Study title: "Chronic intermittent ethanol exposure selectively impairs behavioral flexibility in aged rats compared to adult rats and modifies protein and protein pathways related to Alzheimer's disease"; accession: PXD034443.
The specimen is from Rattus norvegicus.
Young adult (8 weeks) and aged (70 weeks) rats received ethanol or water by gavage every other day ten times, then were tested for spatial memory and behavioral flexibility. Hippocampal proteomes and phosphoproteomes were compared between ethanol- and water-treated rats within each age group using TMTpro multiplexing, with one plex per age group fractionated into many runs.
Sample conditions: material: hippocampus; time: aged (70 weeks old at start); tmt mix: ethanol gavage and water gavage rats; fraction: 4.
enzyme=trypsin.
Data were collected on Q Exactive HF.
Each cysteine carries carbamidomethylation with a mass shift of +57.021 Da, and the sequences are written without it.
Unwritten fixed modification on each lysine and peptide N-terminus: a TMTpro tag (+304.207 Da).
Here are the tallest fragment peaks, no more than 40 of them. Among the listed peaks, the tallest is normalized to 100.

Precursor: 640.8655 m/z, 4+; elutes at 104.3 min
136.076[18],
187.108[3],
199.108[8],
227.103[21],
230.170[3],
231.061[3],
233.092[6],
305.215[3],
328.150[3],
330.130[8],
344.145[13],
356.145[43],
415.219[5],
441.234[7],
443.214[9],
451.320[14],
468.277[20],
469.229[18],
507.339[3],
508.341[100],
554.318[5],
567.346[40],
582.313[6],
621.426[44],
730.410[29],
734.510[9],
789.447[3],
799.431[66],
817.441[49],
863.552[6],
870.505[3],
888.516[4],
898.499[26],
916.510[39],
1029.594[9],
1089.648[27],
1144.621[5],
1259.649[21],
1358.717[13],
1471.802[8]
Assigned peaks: y1 at 451.320; y2 at 508.341; y3 at 621.426; y4 at 734.510; y5 at 863.552; y7 at 1089.648; b1 at 468.277; b2 at 567.346; b3 at 730.410; b4 at 817.441; b5 at 916.510; b6 at 1029.594; b7 at 1144.621; b8 at 1259.649; b9 at 1358.717; b10 at 1471.802; b4-H2O at 799.431; b5-H2O at 898.499; a4 at 789.447; a5 at 888.516; int. SV at 187.108; int. PE-CO at 199.108; int. PE at 227.103; int. DD at 231.061; int. DDV at 330.130; int. LDD at 344.145; int. PEE at 356.145; int. SVLD at 415.219; int. VLDD at 443.214; int. IPEE at 469.229; int. PEEIL at 582.313; imm Y at 136.076; tag ion at 305.215
Best candidate: YVYSVLDDVIPEEILGK - near certain, 99%
Formula: C107[13C]14H192N20[15N]4O35; Calculated monoisotopic mass: 2559.4333 Da; Explained intensity: 96%; Bond coverage: 15 of 16; Source protein: mitogen-activated protein kinase kinase (Map2k4, A0ABK0L269); Protein positions: 227-243; Precursor neutral mass: 2559.433 Da; Residues whose order the peaks leave open: P11-E12